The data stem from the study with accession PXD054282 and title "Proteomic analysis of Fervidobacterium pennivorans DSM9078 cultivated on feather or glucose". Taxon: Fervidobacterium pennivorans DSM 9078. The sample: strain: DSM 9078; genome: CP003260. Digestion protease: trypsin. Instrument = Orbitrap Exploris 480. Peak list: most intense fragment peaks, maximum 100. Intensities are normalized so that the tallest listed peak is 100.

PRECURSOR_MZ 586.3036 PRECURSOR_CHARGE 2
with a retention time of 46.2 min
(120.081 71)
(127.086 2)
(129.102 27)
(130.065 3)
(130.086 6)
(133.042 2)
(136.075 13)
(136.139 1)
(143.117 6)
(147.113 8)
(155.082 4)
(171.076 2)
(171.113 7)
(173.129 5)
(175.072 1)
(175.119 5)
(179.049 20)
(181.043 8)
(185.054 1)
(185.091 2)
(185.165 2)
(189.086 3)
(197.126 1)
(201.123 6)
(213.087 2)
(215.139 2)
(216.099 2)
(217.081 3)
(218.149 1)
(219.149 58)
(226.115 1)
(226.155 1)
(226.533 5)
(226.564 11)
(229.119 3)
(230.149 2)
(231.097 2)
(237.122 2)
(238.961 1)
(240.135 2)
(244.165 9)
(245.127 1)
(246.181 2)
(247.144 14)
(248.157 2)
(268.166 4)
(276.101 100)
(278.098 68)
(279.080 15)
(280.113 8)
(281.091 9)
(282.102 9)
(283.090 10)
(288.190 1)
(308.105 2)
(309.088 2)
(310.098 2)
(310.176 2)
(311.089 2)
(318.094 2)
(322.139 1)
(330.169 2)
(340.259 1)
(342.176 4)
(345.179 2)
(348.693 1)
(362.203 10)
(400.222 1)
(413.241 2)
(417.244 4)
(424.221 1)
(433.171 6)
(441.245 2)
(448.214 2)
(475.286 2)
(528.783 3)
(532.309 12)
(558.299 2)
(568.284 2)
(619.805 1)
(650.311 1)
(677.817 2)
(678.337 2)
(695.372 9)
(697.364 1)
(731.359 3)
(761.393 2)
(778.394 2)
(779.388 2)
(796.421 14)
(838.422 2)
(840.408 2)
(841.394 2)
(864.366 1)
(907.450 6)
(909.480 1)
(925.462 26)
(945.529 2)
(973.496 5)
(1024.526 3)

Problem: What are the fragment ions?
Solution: 147.113 (y1 +K) | 248.157 (y2 +T) | 362.203 (y3 +N) | 475.286 (y4 +L) | 532.309 (y5 +G) | 695.372 (y6 +Y) | 796.421 (y7 +T) | 925.462 (y8 +E) | 1024.526 (y9 +V) | 247.144 (b2 +FV) | 129.102 (y1-H2O) | 130.086 (y1-NH3) | 230.149 (y2-H2O) | 345.179 (y3-NH3) | 779.388 (y7-NH3) | 907.450 (y8-H2O) | 219.149 (a2) | 322.139 (internal TYG) | 120.081 (imm F) | 136.075 (imm Y)

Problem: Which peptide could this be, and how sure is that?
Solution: FVETYGLNTK (confident)

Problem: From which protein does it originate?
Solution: Aspartyl/glutamyl-tRNA(Asn/Gln) amidotransferase subunit B (gatB, H9UEJ8), residues 310 to 319.

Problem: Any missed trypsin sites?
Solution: Missed cleavages: none.

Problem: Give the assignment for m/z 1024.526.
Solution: What appears at m/z 1024.526 is y9, namely the last 9 residues (VETYGLNTK), charge 1+.

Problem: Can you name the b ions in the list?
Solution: b2.